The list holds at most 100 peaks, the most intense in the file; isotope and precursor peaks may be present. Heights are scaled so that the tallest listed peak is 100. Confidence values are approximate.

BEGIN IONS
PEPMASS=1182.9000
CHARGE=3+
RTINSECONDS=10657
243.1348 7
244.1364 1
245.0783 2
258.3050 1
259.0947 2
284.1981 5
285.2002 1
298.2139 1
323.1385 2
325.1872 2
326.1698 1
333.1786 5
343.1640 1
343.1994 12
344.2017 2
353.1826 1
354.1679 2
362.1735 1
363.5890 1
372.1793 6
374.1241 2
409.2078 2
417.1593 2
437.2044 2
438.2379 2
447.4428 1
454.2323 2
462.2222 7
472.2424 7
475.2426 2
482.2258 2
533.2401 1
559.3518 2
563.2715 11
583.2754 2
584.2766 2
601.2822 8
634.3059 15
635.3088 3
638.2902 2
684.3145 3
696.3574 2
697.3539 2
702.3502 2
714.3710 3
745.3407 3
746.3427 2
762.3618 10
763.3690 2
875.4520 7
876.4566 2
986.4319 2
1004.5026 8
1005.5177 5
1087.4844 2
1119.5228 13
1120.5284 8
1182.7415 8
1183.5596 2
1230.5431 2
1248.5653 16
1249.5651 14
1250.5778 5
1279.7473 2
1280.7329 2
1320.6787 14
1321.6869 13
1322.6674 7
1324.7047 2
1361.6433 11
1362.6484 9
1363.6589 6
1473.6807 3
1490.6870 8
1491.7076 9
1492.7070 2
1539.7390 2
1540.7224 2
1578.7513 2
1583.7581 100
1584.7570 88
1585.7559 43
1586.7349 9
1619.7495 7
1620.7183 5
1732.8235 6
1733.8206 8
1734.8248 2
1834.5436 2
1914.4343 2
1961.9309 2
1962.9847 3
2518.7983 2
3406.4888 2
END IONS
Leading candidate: SKRALEQQVEEMRTQLEELEDELQATEDAK
Confidence in the match: fairly high
Elemental formula: C146H244N42O58S
Calculated mass: 3545.7155 Da
Error: -10.5 ppm
Intensity explained: 36%
Cleavages seen: 14 of 29
Protein match: Myosin-10 (MYH10, P35580)
Order taken from the database: S1-R13, T14-Q15, D28-K30
Peak assignments:
325.1872  int(TQL-H2O)
333.1786  y3
343.1994  int(TQL)
344.2017  int(TQL) M+1
354.1679  int(LEE-H2O)
372.1793  int(LEE)
374.1241  int(EDE)
462.2222  y4
472.2424  int(TQLE)
563.2715  y5
634.3059  y6
635.3088  y6 M+1
745.3407  y7-NH3
746.3427  y7-NH3 M+1
762.3618  y7
763.3690  y7 M+1
875.4520  y8
876.4566  y8 M+1
1004.5026  y9
1119.5228  y10
1120.5284  y10 M+1
1230.5431  y11-H2O
1248.5653  y11
1249.5651  y11 M+1
1250.5778  y11 M+2
1361.6433  y12
1362.6484  y12 M+1
1363.6589  y12 M+2
1473.6807  y13-NH3
1490.6870  y13
1619.7495  y14
1732.8235  y15
1733.8206  y15 M+1
1734.8248  y15 M+2
1961.9309  y17

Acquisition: The sample material stems from Homo sapiens. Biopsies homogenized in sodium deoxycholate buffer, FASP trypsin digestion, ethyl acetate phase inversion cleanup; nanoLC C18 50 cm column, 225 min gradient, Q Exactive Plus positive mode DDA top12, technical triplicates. The sample: material: colon mucosa biopsy (sigmoid); clinical group: healthy control; method: nanoLC C18, Q Exactive Plus, positive DDA, label-free. Protease used: trypsin. Tandem mass spectra were obtained by HCD.